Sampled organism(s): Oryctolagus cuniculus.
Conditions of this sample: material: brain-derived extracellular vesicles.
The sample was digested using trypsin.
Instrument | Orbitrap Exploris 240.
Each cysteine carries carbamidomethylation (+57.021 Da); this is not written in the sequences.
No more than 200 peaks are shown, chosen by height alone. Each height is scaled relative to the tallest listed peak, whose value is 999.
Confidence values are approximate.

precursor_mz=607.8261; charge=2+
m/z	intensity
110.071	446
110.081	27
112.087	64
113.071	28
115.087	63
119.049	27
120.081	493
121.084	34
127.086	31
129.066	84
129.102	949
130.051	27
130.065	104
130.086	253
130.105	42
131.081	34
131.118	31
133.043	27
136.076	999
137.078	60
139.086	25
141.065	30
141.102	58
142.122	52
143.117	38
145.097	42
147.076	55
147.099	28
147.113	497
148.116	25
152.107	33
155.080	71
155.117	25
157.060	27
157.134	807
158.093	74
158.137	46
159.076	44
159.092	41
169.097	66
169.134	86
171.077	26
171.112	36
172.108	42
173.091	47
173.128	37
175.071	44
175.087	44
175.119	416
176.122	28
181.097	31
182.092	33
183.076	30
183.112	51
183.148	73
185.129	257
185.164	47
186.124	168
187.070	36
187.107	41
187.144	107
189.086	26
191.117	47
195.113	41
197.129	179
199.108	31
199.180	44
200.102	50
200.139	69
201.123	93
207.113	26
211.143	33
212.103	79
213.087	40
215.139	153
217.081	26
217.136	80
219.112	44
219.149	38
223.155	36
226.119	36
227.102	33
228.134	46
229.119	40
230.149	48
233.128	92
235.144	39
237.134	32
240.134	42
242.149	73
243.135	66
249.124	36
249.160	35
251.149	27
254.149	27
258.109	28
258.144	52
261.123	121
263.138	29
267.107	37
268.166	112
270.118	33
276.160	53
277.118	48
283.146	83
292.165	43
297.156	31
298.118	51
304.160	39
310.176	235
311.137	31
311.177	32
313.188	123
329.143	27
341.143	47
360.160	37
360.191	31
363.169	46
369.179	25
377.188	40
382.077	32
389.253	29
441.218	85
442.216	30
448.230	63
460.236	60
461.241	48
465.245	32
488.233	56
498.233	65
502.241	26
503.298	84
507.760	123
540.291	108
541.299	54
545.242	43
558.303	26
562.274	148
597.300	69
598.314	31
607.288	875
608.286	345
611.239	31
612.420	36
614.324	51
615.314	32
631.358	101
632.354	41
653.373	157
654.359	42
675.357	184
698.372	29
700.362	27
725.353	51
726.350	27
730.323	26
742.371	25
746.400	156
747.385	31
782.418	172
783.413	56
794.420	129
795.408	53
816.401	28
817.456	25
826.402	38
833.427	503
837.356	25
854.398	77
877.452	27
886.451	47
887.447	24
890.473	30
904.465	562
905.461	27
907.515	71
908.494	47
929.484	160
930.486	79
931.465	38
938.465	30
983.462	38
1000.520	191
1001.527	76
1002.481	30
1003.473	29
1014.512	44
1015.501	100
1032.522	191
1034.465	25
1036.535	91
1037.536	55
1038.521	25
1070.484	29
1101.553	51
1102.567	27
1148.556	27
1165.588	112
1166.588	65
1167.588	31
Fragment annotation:
immonium H 110.071
immonium R-NH3 112.087
immonium F 120.081
immonium F isotope 121.084
y1-NH3 158.093
y1 175.119
y1 isotope 176.122
a2 187.144
b2-H2O 197.129
b2 215.139
b3-H2O 268.166
y2 304.160
y3 441.218
internal AFEL 461.241
y7 2+ 465.245
y4 540.291
y4 isotope 541.299
y5 653.373
y6 782.418
y7 929.484
y7 isotope 930.486
y8 1000.520
y8 isotope 1001.527
Potential peptides: {"LTAFELVHER": "90%"}
Mass error: -6.5 ppm
Backbone bonds with an ion: 8 of 9
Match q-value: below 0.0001
Protein: Methylthioribose-1-phosphate isomerase (MRI1, G1TPW2)
Residues: 211-220
Protein's organism: Oryctolagus cuniculus
Probable co-eluting peptide: ALSSEGKPYVTKEELYQNLTR, 4+, precursor 607.32. Ions: b2 185.129, y3 389.253, b5 488.233, y6 794.420, y9 1165.588